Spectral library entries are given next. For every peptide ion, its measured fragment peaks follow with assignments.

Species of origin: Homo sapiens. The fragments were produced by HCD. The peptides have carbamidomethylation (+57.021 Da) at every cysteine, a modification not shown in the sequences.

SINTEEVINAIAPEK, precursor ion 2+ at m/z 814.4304
101.071 : 4 | 120.081 : 4 | 129.102 : 10 "y1-18" | 147.112 : 23 "y1" |
173.128 : 77 "a2" | 187.144 : 4 | 188.103 : 6 "int. NT-28" | 198.088 : 13 "int. NT-18" |
199.107 : 5 "int. PE-28" | 201.123 : 36 "b2" | 215.139 : 4 | 216.098 : 28 "int. NT" |
227.103 : 11 "int. PE" | 276.154 : 5 "y2" | 299.172 : 6 "int. INA" | 309.038 : 5 |
315.166 : 21 "b3" | 327.128 : 5 "int. NTE-18" | 329.181 : 4 "int. INT" | 345.139 : 5 "int. NTE" |
370.206 : 4 "int. NAIA" | 373.208 : 100 "y3" | 398.202 : 5 "b4-18" | 416.214 : 6 "b4" |
441.194 : 4 | 444.241 : 75 "y4" | 456.171 : 4 | 457.161 : 5 |
474.182 : 14 "int. NTEE" | 510.236 : 4 | 527.245 : 18 "b5-18" | 530.291 : 11 |
545.255 : 4 "b5" | 557.329 : 12 "y5" | 573.247 : 4 | 628.371 : 5 "y6" |
638.298 : 4 | 644.338 : 4 | 656.281 : 11 "b6-18" | 674.300 : 6 "b6" |
699.351 : 4 | 705.857 : 4 "y13-17^2" | 742.411 : 39 "y7" | 755.348 : 12 "b7-18" |
805.914 : 4 "p-17^2" | 819.408 : 4 | 854.394 : 5 | 855.493 : 47 "y8" |
954.561 : 37 "y9" | 967.471 : 4 | 988.510 : 4 | 989.510 : 4 |
1054.499 : 5 "b10-17" | 1071.536 : 4 "b10" | 1072.520 : 4 | 1076.496 : 4 |
1083.604 : 44 "y10" | 1089.553 : 4 | 1090.556 : 5 | 1212.645 : 29 "y11" |
1287.647 : 12 | 1313.683 : 20 "y12" | 1427.714 : 12 | 1428.717 : 14
Assignment confidence: 99%

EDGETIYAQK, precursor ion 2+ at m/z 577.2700
84.045 : 33 "immonium E-18" | 84.081 : 14 "immonium K-17" | 86.097 : 46 "immonium L/I" | 87.056 : 8 |
101.071 : 17 "immonium Q" | 102.055 : 65 "a1" | 116.071 : 23 | 129.066 : 10 |
129.102 : 30 "y1-18" | 130.086 : 19 "y1-17" | 136.076 : 23 "immonium Y" | 147.113 : 43 "y1" |
159.076 : 10 "int. GE-28" | 169.097 : 9 | 170.045 : 8 | 171.076 : 12 |
175.119 : 8 | 181.060 : 17 | 187.071 : 59 "int. GE" | 187.144 : 17 "int. TI-28" |
188.102 : 16 | 198.087 : 10 | 199.071 : 30 | 200.103 : 9 "int. AQ" |
215.139 : 15 "int. TI" | 216.098 : 30 | 217.082 : 28 "a2" | 227.066 : 55 "b2-18" |
245.076 : 17 "b2" | 248.106 : 12 | 256.093 : 10 | 257.161 : 18 "y2-18" |
258.144 : 31 "y2-17" | 270.108 : 14 "int. GET-18" | 275.171 : 27 "y2" | 276.102 : 8 |
284.087 : 11 "b3-18" | 288.118 : 11 "int. GET" | 302.098 : 12 "b3" | 311.171 : 16 |
329.181 : 12 "y3-17" | 346.208 : 60 "y3" | 349.114 : 10 | 363.166 : 11 "int. YAQ" |
367.124 : 12 | 385.135 : 12 | 395.120 : 10 | 413.130 : 11 "b4-18" |
443.236 : 11 | 478.156 : 17 | 492.246 : 10 "y4-17" | 496.167 : 35 |
509.271 : 100 "y4" | 514.178 : 24 "b5-18" | 556.320 : 24 | 581.255 : 10 |
609.251 : 9 | 622.357 : 34 "y5" | 691.336 : 12 | 719.383 : 34 |
723.403 : 68 "y6" | 832.467 : 14 | 877.437 : 16 | 909.466 : 26 "y8"
Assignment confidence: 99%

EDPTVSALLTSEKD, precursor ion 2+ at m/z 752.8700
129.103 : 18 | 171.113 : 12 "int. PT-28" | 181.062 : 7 | 181.098 : 18 "int. PT-18" |
199.072 : 7 | 199.108 : 14 "int. PT" | 217.083 : 4 "a2" | 227.066 : 11 "b2-18" |
240.134 : 5 | 245.076 : 7 "b2" | 262.140 : 20 "y2" | 280.166 : 13 "int. PTV-18" |
296.126 : 3 | 298.176 : 3 "int. PTV" | 345.177 : 3 "int. SEK" | 349.188 : 3 |
367.199 : 4 | 373.172 : 3 "y3-18" | 376.151 : 11 | 385.207 : 6 "int. PTVS" |
391.184 : 3 "y3" | 407.157 : 42 | 425.168 : 24 "b4-18" | 438.235 : 4 |
443.178 : 4 "b4" | 446.223 : 4 "int. TSEK" | 456.247 : 3 "int. PTVSA" | 478.220 : 37 "y4" |
496.240 : 7 | 506.226 : 28 | 524.237 : 28 "b5-18" | 542.248 : 14 "b5" |
551.319 : 3 | 559.310 : 4 | 569.331 : 5 "int. PTVSAL" | 579.263 : 37 "y5" |
593.260 : 7 | 611.269 : 6 "b6-18" | 622.333 : 3 | 629.286 : 3 "b6" |
630.840 : 13 "y12^2" | 635.248 : 3 | 664.297 : 6 | 664.403 : 3 |
682.306 : 4 "b7-18" | 682.418 : 3 | 684.359 : 4 | 692.347 : 26 "y6" |
700.316 : 4 "b7" | 724.327 : 5 | 795.394 : 7 "b8-18" | 805.432 : 24 "y7" |
813.399 : 6 "b8" | 876.467 : 25 "y8" | 908.474 : 3 "b9-18" | 926.485 : 3 "b9" |
945.490 : 5 "y9-18" | 963.501 : 100 "y9" | 1009.526 : 3 "b10-18" | 1062.569 : 21 "y10" |
1163.620 : 9 "y11" | 1173.593 : 6 | 1174.615 : 3 | 1260.673 : 13 "y12"
Assignment confidence: 90%

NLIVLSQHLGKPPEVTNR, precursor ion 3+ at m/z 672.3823
101.071 : 13 "immonium Q" | 110.072 : 37 "immonium H" | 120.081 : 28 | 129.102 : 100 |
130.086 : 17 | 136.076 : 28 | 143.118 : 20 | 147.113 : 38 |
155.118 : 10 | 157.134 : 17 | 169.134 : 8 | 171.113 : 12 |
173.129 : 8 | 175.119 : 28 "y1" | 183.113 : 13 | 185.129 : 14 |
185.165 : 12 | 197.129 : 8 | 199.180 : 16 | 200.139 : 97 "a2" |
201.123 : 9 | 213.160 : 10 | 215.139 : 16 | 216.098 : 21 |
227.175 : 21 | 228.134 : 59 "b2" | 244.165 : 12 | 251.150 : 9 |
262.086 : 18 | 262.140 : 16 | 298.212 : 18 | 329.182 : 15 "int. LSQ" |
341.219 : 35 "b3" | 365.232 : 10 | 375.169 : 9 | 406.716 : 19 "y7^2" |
424.256 : 8 | 442.266 : 13 | 506.275 : 11 | 538.236 : 8 |
551.320 : 19 | 601.305 : 21 | 618.322 : 14 "y5" | 624.350 : 11 "y11^2" |
637.304 : 10 | 653.323 : 10 | 655.325 : 10 | 663.357 : 27 |
678.394 : 10 | 715.376 : 12 "y6" | 731.405 : 13 | 731.892 : 14 "y13^2" |
732.394 : 14 "y13^2 isotope" | 764.378 : 9 | 788.433 : 19 "y14^2" | 812.426 : 59 "y7" |
837.967 : 31 "y15^2" | 860.448 : 35 | 881.519 : 10 | 894.510 : 22 "y16^2" |
969.466 : 8 | 973.531 : 23 | 997.543 : 28 "y9" | 1110.625 : 11 "y10"
Assignment confidence: 99%